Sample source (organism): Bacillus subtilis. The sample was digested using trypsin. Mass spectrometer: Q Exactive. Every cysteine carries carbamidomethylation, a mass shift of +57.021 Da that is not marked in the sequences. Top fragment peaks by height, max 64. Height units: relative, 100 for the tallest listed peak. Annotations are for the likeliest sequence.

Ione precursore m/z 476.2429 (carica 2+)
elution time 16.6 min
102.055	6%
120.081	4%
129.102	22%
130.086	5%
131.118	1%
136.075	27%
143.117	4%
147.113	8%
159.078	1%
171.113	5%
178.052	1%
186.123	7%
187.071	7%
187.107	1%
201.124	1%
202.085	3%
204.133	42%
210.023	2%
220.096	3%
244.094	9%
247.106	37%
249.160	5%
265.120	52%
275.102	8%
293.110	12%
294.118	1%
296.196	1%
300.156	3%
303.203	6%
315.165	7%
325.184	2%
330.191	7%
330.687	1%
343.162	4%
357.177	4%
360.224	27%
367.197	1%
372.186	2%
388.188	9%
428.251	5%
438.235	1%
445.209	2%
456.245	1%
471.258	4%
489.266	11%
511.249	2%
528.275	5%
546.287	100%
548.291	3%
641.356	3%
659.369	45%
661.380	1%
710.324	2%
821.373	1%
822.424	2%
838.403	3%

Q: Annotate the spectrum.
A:
| m/z | ion |
|---|---|
| 147.113 | y(1) +K |
| 204.133 | y(2) +G |
| 303.203 | y(3) +V |
| 360.224 | y(4) +G |
| 489.266 | y(5) +E |
| 546.287 | y(6) +G |
| 659.369 | y(7) +L |
| 330.191 | y(7)^2 |
| 822.424 | y(8) +Y |
| 293.110 | b(2) +EY |
| 129.102 | y(1)-18 |
| 130.086 | y(1)-17 |
| 186.123 | y(2)-18 |
| 187.107 | y(2)-17 |
| 471.258 | y(5)-18 |
| 528.275 | y(6)-18 |
| 641.356 | y(7)-18 |
| 275.102 | b(2)-18 |
| 388.188 | b(3)-18 |
| 445.209 | b(4)-18 |
| 102.055 | a(1) |
| 265.120 | a(2) |
| 143.117 | LG-28 internal |
| 159.078 | GE-28 internal |
| 171.113 | LG internal |
| 187.071 | GE internal |
| 244.094 | GEG internal |
| 300.156 | LGE internal |
| 343.162 | GEGV internal |
| 357.177 | LGEG internal |
| 136.075 | immonium Y |

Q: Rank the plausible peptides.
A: EYLGEGVGK
Conf.: very strong